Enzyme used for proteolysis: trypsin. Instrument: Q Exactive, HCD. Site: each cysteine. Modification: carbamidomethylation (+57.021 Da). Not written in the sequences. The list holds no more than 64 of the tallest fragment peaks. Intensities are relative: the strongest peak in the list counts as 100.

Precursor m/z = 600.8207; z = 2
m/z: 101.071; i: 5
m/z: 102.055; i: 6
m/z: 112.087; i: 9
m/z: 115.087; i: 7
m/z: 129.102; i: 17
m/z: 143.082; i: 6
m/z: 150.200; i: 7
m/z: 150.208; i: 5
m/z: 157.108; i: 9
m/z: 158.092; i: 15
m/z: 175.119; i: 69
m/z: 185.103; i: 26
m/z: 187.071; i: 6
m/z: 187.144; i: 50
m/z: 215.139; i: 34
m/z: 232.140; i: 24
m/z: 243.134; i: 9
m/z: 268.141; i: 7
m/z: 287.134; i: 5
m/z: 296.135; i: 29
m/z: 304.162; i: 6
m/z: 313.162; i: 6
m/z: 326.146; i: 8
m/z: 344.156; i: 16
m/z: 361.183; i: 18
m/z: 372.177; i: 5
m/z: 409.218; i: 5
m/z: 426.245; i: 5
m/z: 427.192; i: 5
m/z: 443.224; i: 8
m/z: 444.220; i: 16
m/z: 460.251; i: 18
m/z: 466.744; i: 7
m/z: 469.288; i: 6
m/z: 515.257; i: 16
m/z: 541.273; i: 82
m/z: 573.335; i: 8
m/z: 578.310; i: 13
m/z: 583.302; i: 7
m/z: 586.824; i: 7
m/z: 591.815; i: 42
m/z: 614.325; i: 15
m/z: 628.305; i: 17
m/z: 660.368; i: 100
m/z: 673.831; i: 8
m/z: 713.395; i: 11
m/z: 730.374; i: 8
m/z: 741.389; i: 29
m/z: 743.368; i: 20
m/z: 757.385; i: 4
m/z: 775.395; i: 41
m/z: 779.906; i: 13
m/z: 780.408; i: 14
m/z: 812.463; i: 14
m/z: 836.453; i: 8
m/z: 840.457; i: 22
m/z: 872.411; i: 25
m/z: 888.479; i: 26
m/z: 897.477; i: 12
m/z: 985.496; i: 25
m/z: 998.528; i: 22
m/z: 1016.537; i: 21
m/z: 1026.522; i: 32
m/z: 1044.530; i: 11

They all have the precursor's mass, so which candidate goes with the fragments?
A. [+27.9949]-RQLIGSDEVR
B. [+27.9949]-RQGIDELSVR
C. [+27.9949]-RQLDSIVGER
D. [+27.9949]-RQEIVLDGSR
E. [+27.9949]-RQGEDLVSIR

C - [+27.9949]-RQLDSIVGER.

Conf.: 90%
Marked peaks: 175.119 = y1; 304.162 = y2; 361.183 = y3; 460.251 = y4; 573.335 = y5; 660.368 = y6; 775.395 = y7; 888.479 = y8; 1016.537 = y9; 185.103 = b1; 313.162 = b2; 426.245 = b3; 541.273 = b4; 628.305 = b5; 741.389 = b6; 840.457 = b7; 897.477 = b8; 1026.522 = b9; 158.092 = y1-NH3; 287.134 = y2-NH3; 344.156 = y3-NH3; 443.224 = y4-NH3; 757.385 = y7-H2O; 998.528 = y9-H2O; 296.135 = b2-NH3; 409.218 = b3-NH3; 157.108 = a1; 713.395 = a6; 812.463 = a7; 591.815 = precursor-H2O++; 187.071 = int GE; 101.071 = Q immonium; 102.055 = E immonium; 112.087 = R-NH3 immonium